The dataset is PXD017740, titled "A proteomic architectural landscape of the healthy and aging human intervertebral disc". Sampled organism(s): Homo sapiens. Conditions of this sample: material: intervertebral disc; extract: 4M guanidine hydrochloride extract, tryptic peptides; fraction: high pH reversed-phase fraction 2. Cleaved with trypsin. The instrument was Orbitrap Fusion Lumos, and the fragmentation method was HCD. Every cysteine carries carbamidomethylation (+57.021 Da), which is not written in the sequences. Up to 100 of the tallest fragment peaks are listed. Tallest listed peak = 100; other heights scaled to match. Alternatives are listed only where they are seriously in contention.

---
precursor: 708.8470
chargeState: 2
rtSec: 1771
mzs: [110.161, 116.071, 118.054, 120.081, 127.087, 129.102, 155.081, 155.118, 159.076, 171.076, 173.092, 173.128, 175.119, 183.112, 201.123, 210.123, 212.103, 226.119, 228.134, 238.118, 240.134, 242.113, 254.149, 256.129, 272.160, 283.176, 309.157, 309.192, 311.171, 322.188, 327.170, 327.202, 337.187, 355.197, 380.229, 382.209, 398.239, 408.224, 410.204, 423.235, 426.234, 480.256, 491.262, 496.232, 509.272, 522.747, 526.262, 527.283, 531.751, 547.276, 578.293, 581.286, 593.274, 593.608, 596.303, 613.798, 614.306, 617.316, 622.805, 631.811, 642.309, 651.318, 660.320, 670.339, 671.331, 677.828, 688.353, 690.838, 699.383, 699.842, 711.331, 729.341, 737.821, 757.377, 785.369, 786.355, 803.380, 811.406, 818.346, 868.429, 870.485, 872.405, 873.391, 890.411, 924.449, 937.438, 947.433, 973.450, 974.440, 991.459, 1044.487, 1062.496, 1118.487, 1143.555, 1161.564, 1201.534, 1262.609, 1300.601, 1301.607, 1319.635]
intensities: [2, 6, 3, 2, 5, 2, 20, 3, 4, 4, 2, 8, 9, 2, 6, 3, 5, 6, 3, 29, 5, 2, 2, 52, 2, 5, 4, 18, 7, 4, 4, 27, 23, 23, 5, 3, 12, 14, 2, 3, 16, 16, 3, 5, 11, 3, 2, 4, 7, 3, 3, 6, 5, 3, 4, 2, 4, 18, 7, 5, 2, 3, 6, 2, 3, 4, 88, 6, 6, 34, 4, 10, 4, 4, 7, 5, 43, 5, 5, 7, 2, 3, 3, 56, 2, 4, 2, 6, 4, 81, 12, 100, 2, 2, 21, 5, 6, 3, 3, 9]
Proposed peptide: PGTVATSDAHGTFR
ID confidence: 0.99
Mods: none | Formula: C60H93N19O21 | Error: +0.1 ppm | Matched intensity: 83% | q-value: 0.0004 | Protein's organism: Homo sapiens | Neutral mass: 1415.679 Da | Specificity: one end was not made by the enzyme | Order taken from the database: none
Fragment annotation: y1 175.119 | y2 322.188 | y3 423.235 | y4 480.256 | y5 617.316 | y6 688.353 | y7 803.380 | y8 890.411 | y9 991.459 | y9 2+ 496.232 | y10 1062.496 | y10 2+ 531.751 | y11 1161.564 | y11 2+ 581.286 | y12 1262.609 | y12 2+ 631.811 | y13 1319.635 | y13 2+ 660.320 | b2 155.081 | b3 256.129 | b4 355.197 | b5 426.234 | b6 527.283 | b8 729.341 | b10 937.438 | y6-H2O 670.339 | y6-NH3 671.331 | y7-H2O 785.369 | y7-NH3 786.355 | y8-H2O 872.405 | y8-NH3 873.391 | y9-H2O 973.450 | y9-NH3 974.440 | y10-H2O 1044.487 | y10-H2O 2+ 522.747 | y11-H2O 1143.555 | y12-H2O 2+ 622.805 | y13-H2O 2+ 651.318 | b3-H2O 238.118 | b4-H2O 337.187 | b5-H2O 408.224 | b6-H2O 509.272 | b7-H2O 596.303 | b8-H2O 711.331 | a2 127.087 | a3 228.134 | a4 327.202 | a5 398.239 | precursor-H2O 2+ 699.842 | GT internal 159.076 | AT internal 173.092 | TV-CO internal 173.128 | TV-H2O internal 183.112 | TV internal 201.123 | TVA-H2O internal 254.149 | TVA internal 272.160 | Imm-F 120.081